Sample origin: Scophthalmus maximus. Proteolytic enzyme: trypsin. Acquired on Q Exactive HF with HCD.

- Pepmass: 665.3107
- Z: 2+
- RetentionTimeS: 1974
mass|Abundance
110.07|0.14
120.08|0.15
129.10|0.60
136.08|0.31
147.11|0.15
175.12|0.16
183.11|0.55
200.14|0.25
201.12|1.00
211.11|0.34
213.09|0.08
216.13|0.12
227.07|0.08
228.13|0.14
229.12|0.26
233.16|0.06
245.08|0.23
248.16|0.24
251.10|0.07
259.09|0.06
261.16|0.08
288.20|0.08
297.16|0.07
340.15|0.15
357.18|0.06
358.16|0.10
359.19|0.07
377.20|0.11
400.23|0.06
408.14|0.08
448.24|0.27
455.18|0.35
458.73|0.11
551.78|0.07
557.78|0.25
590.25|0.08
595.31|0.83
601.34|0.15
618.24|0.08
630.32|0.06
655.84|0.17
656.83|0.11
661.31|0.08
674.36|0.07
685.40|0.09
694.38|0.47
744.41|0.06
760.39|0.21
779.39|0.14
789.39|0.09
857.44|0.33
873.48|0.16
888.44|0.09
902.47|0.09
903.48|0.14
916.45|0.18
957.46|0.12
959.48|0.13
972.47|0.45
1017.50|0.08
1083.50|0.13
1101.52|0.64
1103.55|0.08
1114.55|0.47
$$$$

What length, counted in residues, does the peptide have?
The peptide has 11 residues.

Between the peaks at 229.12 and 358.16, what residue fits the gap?
The gap amounts to 129.04; the matching residue is glutamate (E) at residue mass 129.04.

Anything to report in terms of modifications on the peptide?
No modifications to list.

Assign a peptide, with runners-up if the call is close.
EVEDYVFAETK (prob. 90%)

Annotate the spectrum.
120.08 (Imm-F); 129.10 (y1-H2O); 136.08 (Imm-Y); 147.11 (y1); 201.12 (a2); 211.11 (b2-H2O); 227.07 (int ED-H2O); 229.12 (b2); 245.08 (int ED); 248.16 (y2); 340.15 (b3-H2O); 358.16 (b3); 359.19 (y3-H2O); 377.20 (y3); 408.14 (int EDY); 448.24 (y4); 455.18 (b4-H2O); 595.31 (y5); 618.24 (b5-H2O); 694.38 (y6); 857.44 (y7); 972.47 (y8); 1083.50 (y9-H2O); 1101.52 (y9)

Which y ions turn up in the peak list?
y1, y2, y3, y4, y5, y6, y7, y8 and y9.

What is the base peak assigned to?
m/z 201.12 is identified as a2, representing the first 2 residues (EV), charge 1+, minus CO.

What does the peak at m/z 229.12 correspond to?
The m/z 229.12 peak is b2, meaning the first 2 residues (EV), charge 1+.

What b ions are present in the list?
b2 and b3.